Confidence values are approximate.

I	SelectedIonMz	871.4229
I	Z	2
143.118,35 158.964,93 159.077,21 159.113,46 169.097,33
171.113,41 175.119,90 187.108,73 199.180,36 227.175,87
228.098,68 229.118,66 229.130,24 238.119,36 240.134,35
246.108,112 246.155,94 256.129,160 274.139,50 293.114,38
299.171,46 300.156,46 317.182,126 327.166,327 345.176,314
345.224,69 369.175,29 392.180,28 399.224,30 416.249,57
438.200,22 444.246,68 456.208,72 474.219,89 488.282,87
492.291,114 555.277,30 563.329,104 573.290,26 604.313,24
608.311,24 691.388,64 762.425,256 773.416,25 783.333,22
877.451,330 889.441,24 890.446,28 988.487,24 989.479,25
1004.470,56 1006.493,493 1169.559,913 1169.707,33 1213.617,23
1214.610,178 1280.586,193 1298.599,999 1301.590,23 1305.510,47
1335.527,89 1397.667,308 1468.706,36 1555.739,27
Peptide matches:
1) VSSAVEYEDAQAFVAR (prob. 99%)
Monoisotopic mass: 1740.8319 Da
Error: -0.4 ppm
Matched intensity: 82%
Bonds covered: 14 of 15
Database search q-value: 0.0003
Protein match: Uncharacterized protein (NCAV_1102, A0A2K5ARP8)
Protein positions: 182-197
Species: Candidatus Nitrosocaldus
Stretches of unproven order: V1-S2
Assigned peaks:
1298.599  y11
1169.559  y10
1006.493  y9
877.451  y8
327.166  b4-H2O
345.176  b4
1397.667  y12
762.425  y7
1280.586  y11-H2O
256.129  b3-H2O
317.182  a4
492.291  y4
246.108  int(SSA)
563.329  y5
246.155  y2
175.119  y1
187.108  b2
345.224  y3
228.098  int(SSA-H2O)
444.246  b5
229.118  int(VE)
691.388  y6
416.249  a5
274.139  b3
159.113  a2
300.156  int(AVE)
171.113  int(AV)
293.114  int(EY)
1468.706  y13
143.118  int(AV-CO)
169.097  b2-H2O
555.277  b6-H2O
392.180  int(VEY)
1555.739  y14
573.290  b6
229.130  y2-NH3
988.487  y9-H2O
159.077  int(SA)

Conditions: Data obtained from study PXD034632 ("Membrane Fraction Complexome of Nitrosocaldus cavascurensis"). Material from Candidatus Nitrosocaldus cavascurensis was analysed. Sample details: material: cell membrane fraction; medium: freshwater medium with 1 mM ammonium chloride and 1 mM pyruvate; setting: bioreactor batch culture at 68 °C, pH 7.0; extract: n-dodecyl-beta-D-maltoside solubilized membrane proteins, blue-native PAGE gel bands. Protease used: trypsin. Instrument | Q Exactive HF. Processing: isotope clusters collapsed and converted to charge 1; other peaks left as measured.